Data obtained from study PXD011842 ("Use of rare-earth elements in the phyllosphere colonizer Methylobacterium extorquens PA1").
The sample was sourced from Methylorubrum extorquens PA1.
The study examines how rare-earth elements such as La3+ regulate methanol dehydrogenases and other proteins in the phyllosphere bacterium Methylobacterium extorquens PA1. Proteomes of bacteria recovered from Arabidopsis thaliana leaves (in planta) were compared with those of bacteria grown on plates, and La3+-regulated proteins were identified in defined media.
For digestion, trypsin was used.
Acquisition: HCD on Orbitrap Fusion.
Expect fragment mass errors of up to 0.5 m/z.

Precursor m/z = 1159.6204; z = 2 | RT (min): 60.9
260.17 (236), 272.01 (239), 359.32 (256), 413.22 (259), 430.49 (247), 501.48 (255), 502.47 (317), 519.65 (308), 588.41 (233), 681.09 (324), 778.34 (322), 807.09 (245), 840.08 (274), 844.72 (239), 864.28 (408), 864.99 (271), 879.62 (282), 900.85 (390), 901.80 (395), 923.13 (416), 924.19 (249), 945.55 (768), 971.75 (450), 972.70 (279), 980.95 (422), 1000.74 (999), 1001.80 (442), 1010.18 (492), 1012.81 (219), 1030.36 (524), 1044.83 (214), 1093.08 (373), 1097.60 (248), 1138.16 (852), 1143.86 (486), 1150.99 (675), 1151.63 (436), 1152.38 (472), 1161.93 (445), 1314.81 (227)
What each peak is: y2 260.17, y3 359.32, y4 430.49, y5 501.48, y10 1044.83, y11 1143.86, b11^2 588.41, y4-17 413.22, y13-17 1314.81, prec-18^2 1150.99
Top candidate: TSEQLRNSASTVQSTLNAAVLK (high, 90%)
Calculated mass: 2317.2238 Da
Explained intensity: 20%
Bonds covered: 6 of 21
Protein match: Phasin (KEC54_12575, A0AAX3WLM2)
Precursor neutral mass: 2317.226 Da